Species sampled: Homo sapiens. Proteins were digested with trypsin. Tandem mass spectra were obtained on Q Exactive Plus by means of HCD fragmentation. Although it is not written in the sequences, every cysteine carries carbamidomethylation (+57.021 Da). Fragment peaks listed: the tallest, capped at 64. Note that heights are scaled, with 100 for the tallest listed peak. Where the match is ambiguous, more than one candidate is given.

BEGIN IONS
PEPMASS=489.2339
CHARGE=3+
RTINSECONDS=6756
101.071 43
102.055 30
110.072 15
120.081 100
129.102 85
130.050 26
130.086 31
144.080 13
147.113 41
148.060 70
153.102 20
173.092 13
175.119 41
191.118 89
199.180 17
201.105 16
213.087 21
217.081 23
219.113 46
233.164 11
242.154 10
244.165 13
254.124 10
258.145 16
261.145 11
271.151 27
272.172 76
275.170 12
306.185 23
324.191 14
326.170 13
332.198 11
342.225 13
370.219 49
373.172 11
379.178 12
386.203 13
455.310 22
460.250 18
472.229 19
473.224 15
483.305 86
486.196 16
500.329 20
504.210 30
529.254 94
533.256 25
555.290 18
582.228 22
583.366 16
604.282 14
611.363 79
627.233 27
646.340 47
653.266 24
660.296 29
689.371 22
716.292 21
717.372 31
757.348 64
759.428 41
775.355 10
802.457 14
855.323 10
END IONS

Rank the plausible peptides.
NRVIQPMGMS[Phospho]PR (confidence 0.99)

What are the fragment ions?
101.071 is Imm-Q | 175.119 is y1 | 242.154 is b4++ | 254.124 is b2-NH3 | 271.151 is b2 | 272.172 is y2 | 306.185 is b5++ | 342.225 is a3 | 370.219 is b3 | 379.178 is y7-H3PO4++ | 455.310 is a4 | 472.229 is y4-H3PO4 | 483.305 is b4 | 529.254 is y5-H3PO4 | 583.366 is a5 | 611.363 is b5 | 627.233 is y5 | 660.296 is y6-H3PO4 | 757.348 is y7-H3PO4 | 855.323 is y7

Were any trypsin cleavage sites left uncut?
Missed cleavages: 1; C-terminal to R2.

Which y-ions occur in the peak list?
y1, y2, y5 and y7.

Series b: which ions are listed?
b2, b3, b4 and b5.

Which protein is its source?
Chaperone Ric-8A (RIC8A, Q9NPQ8), residues 493 to 504.